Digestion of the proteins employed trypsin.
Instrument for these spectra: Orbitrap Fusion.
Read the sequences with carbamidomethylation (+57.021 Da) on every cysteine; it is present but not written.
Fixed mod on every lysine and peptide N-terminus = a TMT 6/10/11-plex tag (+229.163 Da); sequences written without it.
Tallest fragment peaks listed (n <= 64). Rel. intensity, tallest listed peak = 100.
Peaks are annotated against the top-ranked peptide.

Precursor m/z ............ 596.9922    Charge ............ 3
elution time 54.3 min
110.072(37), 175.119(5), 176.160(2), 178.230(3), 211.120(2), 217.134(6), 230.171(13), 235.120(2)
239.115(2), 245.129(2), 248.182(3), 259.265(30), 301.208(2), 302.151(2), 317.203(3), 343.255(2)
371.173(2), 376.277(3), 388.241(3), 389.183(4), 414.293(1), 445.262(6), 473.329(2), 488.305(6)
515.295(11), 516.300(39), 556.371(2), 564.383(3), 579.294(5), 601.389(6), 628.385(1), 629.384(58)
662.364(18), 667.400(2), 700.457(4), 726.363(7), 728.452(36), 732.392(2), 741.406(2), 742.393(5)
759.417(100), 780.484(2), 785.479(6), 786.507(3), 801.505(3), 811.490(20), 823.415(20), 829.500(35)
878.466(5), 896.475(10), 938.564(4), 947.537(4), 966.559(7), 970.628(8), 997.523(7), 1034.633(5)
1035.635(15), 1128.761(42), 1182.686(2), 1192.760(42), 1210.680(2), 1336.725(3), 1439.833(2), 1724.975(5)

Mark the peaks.
y1+ +R = 175.119, y5+ = 579.294, y6+ +F = 726.363, y7+ +P = 823.415, b1+ +S = 317.203, b2+ +A = 388.241, b3+ +G = 445.262, b4+ +A = 516.300, b5+ +L = 629.384, b6+ +V = 728.452, b7+ +T = 829.500, b8+ +H = 966.559, b10+ +PF = 1210.680, y5-CH4SO+ = 515.295, y6-CH4SO+ = 662.364, y7-CH4SO+ = 759.417, y8-CH4SO+ = 896.475, y9-CH4SO+ = 997.523, b7-H2O+ = 811.490, b12-H2O+ = 1336.725, a4+ = 488.305, a5+ = 601.389, a6+ = 700.457, a7+ = 801.505, a8+ = 938.564, a10+ = 1182.686, int TH-CO = 211.120, int PF-CO = 217.134, int HP = 235.120, int TH = 239.115, int PF = 245.129, int PFG = 302.151, int PFGS = 389.183, imm(H) = 110.072, cleaved tag = 230.171

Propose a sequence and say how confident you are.
- SAGALVTHPFGSIM[Oxidation]R (secure)